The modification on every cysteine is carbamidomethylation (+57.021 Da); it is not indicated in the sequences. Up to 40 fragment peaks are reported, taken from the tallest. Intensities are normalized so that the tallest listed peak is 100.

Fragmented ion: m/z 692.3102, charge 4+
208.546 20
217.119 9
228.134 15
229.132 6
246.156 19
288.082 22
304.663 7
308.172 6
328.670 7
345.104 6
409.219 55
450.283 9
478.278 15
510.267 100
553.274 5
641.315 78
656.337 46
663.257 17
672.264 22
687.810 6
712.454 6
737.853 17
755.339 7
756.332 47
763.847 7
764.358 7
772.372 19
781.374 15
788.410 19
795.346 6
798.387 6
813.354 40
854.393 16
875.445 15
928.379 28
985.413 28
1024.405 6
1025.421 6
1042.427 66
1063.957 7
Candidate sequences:
- AVGLHYFSKGNGENSYGGN[Deamidated]GDMTYAR - almost certain, 99%
Mods: deamidation on N19
Calculated monoisotopic mass: 2765.2140 Da
Error: -0.8 ppm
Cleavages seen: 15 of 25
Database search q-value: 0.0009
Neutral mass: 2765.212 Da
Residues whose order the peaks leave open: A1-G3, L4-H5, Y6-F7, K9-N14, A25-R26
Matched peaks: 228.134 = b3, 229.132 = y2-NH3, 246.156 = y2, 288.082 = internal N[Deamidated]GD, 308.172 = internal GLH, 345.104 = internal GN[Deamidated]GD, 409.219 = y3, 450.283 = a5, 478.278 = b5, 510.267 = y4, 641.315 = y5, 687.810 = precursor-H2O⁴⁺, 737.853 = b14²⁺, 756.332 = y6, 772.372 = b15-H2O²⁺, 781.374 = b15²⁺, 788.410 = b7, 795.346 = y7-H2O, 813.354 = y7, 854.393 = b16-NH3²⁺, 875.445 = b8, 928.379 = y8, 985.413 = y9, 1024.405 = y10-H2O, 1042.427 = y10

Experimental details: enzyme=trypsin. Peptides were fragmented with HCD and the spectra were recorded on Q Exactive.